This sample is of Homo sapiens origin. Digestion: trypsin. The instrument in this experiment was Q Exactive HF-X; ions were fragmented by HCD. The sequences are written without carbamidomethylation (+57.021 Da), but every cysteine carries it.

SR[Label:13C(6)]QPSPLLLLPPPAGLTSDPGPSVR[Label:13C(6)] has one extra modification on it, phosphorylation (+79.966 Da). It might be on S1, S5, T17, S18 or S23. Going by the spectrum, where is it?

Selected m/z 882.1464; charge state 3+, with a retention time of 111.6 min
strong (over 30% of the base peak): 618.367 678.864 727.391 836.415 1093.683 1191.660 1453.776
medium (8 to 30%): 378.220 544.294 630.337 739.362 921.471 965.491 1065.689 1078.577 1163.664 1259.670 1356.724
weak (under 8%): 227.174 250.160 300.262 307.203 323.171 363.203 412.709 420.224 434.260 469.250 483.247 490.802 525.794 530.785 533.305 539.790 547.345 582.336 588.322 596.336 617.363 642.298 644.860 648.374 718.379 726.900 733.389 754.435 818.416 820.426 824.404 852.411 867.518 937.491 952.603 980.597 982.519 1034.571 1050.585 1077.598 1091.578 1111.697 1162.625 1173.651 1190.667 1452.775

Take b2+ at 250.160 and b3+ at 378.220: this evidence fits S5 and not S1. Ion evidence (y15++ at 727.391, b10+ at 1191.660 and y15+ at 1453.776) fits S5, not T17. The evidence from y15++ at 727.391, b10+ at 1191.660 and y15+ at 1453.776 fits S5 and not S18. Localized to S5: SR[Label:13C(6)]QPS[Phospho]PLLLLPPPAGLTSDPGPSVR[Label:13C(6)].

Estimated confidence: confident
What each peak is:
227.174 internal LL
250.160 b2+
323.171 internal PPAG
363.203 internal PPPA
378.220 b3+
420.224 internal PPPAG
434.260 b8-H3PO4++
483.247 b8++
490.802 b9-H3PO4++
530.785 b9-H2O++
533.305 internal PPPAGL
539.790 b9++
544.294 b5-H3PO4+
547.345 b10-H3PO4++
596.336 b10++
618.367 y6+
630.337 y13++
644.860 b11++
678.864 y14++
718.379 y15-H2O++
727.391 y15++
733.389 y7+
754.435 b7-H3PO4+
820.426 y8+
852.411 b7+
867.518 b8-H3PO4+
921.471 y9+
937.491 a8+
965.491 b8+
980.597 b9-H3PO4+
1050.585 a9+
1078.577 b9+
1091.578 y11+
1093.683 b10-H3PO4+
1162.625 y12+
1163.664 a10+
1173.651 b10-H2O+
1191.660 b10+
1259.670 y13+
1356.724 y14+
1453.776 y15+